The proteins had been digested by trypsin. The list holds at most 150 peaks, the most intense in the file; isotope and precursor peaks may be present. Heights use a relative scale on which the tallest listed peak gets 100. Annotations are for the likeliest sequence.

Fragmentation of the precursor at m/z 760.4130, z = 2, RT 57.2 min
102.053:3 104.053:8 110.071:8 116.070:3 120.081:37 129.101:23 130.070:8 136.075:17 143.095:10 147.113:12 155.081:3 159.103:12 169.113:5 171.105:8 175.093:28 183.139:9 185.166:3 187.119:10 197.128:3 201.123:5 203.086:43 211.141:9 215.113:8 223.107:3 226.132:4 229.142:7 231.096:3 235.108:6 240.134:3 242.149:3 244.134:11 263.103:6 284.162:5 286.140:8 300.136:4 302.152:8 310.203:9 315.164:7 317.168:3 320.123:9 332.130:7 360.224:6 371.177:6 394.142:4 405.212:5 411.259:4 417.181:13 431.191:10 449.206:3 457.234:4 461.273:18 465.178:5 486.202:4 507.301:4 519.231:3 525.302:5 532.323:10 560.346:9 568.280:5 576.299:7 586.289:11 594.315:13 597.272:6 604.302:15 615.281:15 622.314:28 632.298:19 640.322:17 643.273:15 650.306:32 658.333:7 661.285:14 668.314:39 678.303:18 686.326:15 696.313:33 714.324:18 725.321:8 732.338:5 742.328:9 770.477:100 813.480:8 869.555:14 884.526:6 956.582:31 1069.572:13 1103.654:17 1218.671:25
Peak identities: y1+ +K (147.11), y3+ +NV (360.22), y4+ +T (461.27), y5+ +V (560.35), y7+ +PL (770.48), y8+ +V (869.56), y9+ +S (956.58), y10+ +F (1103.65), y11+ +D (1218.67), b2+ +MA (203.09), b3+ +V (302.15), b4+ +D (417.18), y1-H2O+ (129.10), b7-H2O+ (732.34), a2+ (175.09), int SVP (284.16), int AVD (286.14), int VTN (315.16), int PLVT (411.26), int VDFS (449.21), int PLVTN (525.30), immonium M (104.05), immonium F (120.08)
Peptide call: MAVDFSVPLVTNVK
Chance of being right: 99%
PTMs: none; Formula: C69H114N16O20S; Monoisotopic mass: 1518.8116 Da; Precursor error: -0.1 ppm; Residues the ladder does not order: M1-A2, P8-L9, N12-V13